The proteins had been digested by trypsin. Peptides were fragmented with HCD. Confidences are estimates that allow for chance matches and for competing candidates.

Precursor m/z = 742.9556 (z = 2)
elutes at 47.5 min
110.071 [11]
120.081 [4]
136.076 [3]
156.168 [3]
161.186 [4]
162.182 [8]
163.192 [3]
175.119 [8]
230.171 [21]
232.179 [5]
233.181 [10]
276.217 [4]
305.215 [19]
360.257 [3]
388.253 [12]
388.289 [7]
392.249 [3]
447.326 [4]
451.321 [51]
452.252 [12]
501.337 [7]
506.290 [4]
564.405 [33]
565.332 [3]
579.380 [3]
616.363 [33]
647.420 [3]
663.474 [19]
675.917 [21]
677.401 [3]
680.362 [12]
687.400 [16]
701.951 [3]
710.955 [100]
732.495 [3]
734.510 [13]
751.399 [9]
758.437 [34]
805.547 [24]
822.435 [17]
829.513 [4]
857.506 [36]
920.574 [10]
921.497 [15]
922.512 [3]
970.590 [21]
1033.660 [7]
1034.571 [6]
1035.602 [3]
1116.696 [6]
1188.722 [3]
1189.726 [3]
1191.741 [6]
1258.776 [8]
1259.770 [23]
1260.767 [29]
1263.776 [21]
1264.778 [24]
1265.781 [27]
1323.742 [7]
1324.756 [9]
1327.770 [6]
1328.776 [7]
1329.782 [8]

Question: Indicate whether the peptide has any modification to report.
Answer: Yes, list a TMTpro tag on the N-terminus, oxidation on M1 and a TMTpro tag on K8.

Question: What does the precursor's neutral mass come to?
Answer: Taking the proton mass 1.00728 off the m/z and then multiplying by 2 gives 1483.897 Da.

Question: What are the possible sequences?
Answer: [TMTpro]-M[Oxidation]LDAAVIK[TMTpro]
Assignment confidence: almost certain, 99%
Next best: none close

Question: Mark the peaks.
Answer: y1 at 451.321 | y2 at 564.405 | y3 at 663.474 | y4 at 734.510 | y5 at 805.547 | y6 at 920.574 | y7 at 1033.660 | b1 at 452.252 | b2 at 565.332 | b3 at 680.362 | b4 at 751.399 | b5 at 822.435 | b6 at 921.497 | b2-CH4SO at 501.337 | b3-CH4SO at 616.363 | b4-CH4SO at 687.400 | b5-CH4SO at 758.437 | b6-CH4SO at 857.506 | b7-CH4SO at 970.590 | precursor-CH4SO^2 at 710.955 | whole tag at 305.215

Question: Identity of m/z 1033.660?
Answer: You are looking at y7 at m/z 1033.660, which corresponds to the last 7 residues (LDAAVIK), charge 1+.

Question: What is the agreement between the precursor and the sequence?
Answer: Against the calculated m/z of 742.9537, the error is +2.5 ppm.

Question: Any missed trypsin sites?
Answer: None were missed.